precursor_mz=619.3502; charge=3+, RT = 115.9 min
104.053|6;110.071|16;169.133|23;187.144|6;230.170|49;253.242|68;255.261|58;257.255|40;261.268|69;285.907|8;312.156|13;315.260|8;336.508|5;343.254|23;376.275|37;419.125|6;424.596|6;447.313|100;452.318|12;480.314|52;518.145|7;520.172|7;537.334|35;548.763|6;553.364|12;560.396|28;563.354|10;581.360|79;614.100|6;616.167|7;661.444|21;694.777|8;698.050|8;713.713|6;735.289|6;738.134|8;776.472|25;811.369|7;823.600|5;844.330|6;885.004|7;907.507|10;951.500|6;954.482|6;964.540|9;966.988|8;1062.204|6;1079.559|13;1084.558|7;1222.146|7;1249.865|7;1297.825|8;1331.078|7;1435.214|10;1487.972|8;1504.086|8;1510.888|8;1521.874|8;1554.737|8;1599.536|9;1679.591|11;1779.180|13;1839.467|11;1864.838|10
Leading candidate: (+229.16)-LHTPVDGMDTIAK(+229.16)
Reliability: 99%
Close rivals: n/a
Theoretical neutral mass: 1855.0279 Da; Error: +0.5 ppm; Matched intensity: 48%; Bond coverage: 11 of 12; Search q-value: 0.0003; Protein match: Amine oxidase domain-containing protein (MGAL_10B084711, A0A8B6G0H6); Protein positions: 321-333
Fragment matches:
376.275  y1
447.313  y2
560.396  y3
661.444  y4
776.472  y5
907.507  y6
964.540  y7
1079.559  y8
343.254  b1
480.314  b2
581.360  b3
563.354  b3-H2O
315.260  a1
452.318  a2
553.364  a3
312.156  internal-PVD
419.125  internal-DGMD
104.053  immonium M
110.071  immonium H
230.170  cleaved tag

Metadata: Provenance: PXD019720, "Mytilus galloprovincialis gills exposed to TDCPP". The sample was prepared from Mytilus galloprovincialis. Sample conditions: run type: fraction series; material: gills; mixed conditions: control, solvent control (acetone) and TDCPP 10 µg/L at 7 and 28 days; extract: high pH reversed-phase peptide fraction; fraction: fraction 5. Proteins were proteolysed with trypsin. Instrument of acquisition: LTQ Orbitrap Elite.